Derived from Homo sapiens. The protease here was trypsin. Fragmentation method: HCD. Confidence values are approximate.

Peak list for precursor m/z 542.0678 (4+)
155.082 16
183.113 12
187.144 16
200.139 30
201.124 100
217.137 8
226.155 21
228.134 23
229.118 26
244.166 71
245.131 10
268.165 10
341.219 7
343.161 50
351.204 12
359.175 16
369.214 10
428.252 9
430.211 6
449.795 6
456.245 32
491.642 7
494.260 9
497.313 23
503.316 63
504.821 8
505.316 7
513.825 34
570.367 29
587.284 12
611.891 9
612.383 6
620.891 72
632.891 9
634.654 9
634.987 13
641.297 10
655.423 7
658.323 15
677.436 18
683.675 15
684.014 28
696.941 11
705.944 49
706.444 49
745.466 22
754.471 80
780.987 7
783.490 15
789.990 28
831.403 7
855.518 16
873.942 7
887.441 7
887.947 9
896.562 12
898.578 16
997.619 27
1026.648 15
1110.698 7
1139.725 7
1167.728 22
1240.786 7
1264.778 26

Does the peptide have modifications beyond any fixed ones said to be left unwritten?
Nope.

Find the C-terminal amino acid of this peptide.
That is lysine (K).

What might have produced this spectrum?
DLNLMAPGLTIQAVRVTKPK, probability 99%

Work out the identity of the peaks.
internal-PG 155.082, internal-LN-28 200.139, a2 201.124, internal-LM-28 217.137, y2-18 226.155, internal-LN 228.134, b2 229.118, y2 244.166, internal-LM 245.131, internal-PGL 268.165, internal-LNL 341.219, b3 343.161, internal-NLM 359.175, internal-PGLT 369.214, a4 428.252, internal-NLMA 430.211, y8(2+) 449.795, b4 456.245, y14(3+) 503.316, y9-18(2+) 504.821, y9-17(2+) 505.316, y9(2+) 513.825, y10(2+) 570.367, b5 587.284, y11-18(2+) 611.891, y11-17(2+) 612.383, y11(2+) 620.891, b6-17 641.297, b6 658.323, y12(2+) 677.436, y13-18(2+) 696.941, y13(2+) 705.944, y13(2+) 13C 706.444, y14-18(2+) 745.466, y14(2+) 754.471, y15-18(2+) 780.987, y15(2+) 789.990, y8 898.578, y9 1026.648, y10 1139.725, y11 1240.786

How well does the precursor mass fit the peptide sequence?
Compared with the calculated m/z (542.0673), the error amounts to +0.9 ppm.

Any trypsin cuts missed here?
The enzyme failed to cut after R15, giving a count of 1.

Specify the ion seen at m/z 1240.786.
Assignment for m/z 1240.786: y11, i.e. the last 11 residues (TIQAVRVTKPK), charge 1+.